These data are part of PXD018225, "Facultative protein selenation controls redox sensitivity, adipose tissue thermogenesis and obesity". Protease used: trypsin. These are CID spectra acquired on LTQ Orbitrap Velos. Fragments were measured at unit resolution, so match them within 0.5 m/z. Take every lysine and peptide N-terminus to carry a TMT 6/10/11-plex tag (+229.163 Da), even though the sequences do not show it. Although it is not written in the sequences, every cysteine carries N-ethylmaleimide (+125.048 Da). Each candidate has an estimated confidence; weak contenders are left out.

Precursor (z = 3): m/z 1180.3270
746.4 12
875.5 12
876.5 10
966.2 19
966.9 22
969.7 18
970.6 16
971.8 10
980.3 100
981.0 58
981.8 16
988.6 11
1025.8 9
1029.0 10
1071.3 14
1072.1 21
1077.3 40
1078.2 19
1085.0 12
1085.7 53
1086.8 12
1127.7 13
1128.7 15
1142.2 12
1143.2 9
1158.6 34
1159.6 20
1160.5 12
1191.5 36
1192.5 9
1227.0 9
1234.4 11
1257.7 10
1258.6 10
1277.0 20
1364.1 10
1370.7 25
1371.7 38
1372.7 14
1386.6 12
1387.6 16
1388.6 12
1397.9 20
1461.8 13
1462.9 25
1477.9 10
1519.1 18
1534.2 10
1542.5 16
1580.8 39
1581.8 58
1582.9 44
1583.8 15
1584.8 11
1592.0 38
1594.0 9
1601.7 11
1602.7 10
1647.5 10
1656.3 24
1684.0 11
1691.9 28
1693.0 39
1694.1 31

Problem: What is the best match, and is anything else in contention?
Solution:
  QVQCMSLLESQKPLPDAVLEELQK - very strong

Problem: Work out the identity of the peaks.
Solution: y4+ = 746.4, y5+ = 875.5, y13++ = 969.7, b12++ = 980.3, y6+ = 988.6, b13++ = 1029.0, y15++ = 1077.3, b14++ = 1085.0, y8+ = 1158.6, y8+ iso1 = 1159.6, b16++ = 1191.5, b17++ = 1227.0, b8+ = 1257.7, y20++ = 1364.1, y10+ = 1370.7, b9+ = 1386.6, b21++ = 1461.8, y21++ = 1477.9, y12+ = 1580.8, b11+ = 1601.7, b11+ iso1 = 1602.7

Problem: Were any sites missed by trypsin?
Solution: Missed cleavages: none.

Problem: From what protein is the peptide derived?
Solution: Superkiller complex protein 3 (Skic3, F8VPK0), residues 1367 to 1390.

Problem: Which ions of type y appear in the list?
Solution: y4, y5, y6, y8, y10, y12, y13, y15, y20 and y21.

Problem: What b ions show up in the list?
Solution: b8, b9, b11, b12, b13, b14, b16, b17 and b21.